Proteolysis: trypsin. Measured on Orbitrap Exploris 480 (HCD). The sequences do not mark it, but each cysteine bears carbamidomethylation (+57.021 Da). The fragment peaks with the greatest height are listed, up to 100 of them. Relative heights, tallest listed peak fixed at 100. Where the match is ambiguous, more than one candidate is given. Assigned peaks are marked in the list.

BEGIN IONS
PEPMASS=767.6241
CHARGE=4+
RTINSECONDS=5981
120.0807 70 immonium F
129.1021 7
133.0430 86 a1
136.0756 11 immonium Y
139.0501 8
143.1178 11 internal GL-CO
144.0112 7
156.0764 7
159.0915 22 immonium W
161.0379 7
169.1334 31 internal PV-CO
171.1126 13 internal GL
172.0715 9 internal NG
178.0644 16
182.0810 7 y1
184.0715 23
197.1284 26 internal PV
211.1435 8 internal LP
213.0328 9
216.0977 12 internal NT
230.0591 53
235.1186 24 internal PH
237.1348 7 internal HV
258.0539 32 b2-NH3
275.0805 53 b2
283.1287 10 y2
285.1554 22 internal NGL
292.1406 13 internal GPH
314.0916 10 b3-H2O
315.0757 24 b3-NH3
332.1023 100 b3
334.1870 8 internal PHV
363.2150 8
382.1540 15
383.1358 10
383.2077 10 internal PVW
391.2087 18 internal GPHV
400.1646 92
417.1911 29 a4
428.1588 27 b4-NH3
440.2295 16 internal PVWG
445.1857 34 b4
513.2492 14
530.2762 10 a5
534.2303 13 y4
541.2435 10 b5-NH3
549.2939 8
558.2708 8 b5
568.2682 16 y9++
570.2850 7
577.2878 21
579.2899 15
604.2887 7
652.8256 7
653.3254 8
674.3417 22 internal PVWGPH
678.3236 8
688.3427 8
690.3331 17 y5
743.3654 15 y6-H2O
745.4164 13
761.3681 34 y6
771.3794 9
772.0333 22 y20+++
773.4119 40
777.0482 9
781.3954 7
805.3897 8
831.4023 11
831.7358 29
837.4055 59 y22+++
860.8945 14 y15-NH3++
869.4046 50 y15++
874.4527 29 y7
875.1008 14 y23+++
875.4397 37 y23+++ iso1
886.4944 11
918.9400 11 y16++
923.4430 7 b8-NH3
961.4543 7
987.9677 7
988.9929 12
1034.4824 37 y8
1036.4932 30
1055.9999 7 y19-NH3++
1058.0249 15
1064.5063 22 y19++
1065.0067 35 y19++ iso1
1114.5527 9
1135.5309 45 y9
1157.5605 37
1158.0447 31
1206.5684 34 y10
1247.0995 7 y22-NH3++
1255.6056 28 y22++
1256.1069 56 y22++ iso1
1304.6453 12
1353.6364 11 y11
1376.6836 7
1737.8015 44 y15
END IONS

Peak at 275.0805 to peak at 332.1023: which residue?
Gap of 57.0218 observed, consistent with residue mass 57.0215 for glycine (G).

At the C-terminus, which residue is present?
Tyrosine, symbol Y.

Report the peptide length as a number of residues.
A total of 27 residues.

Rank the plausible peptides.
CNGLLPVWGPHVPESAFATCLARHNTY
Confidence in the match: firm, 99%

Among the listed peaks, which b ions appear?
b2, b3, b4 and b5.

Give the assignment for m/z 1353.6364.
At m/z 1353.6364: y11, corresponding to the last 11 residues (FATCLARHNTY), charge 1+.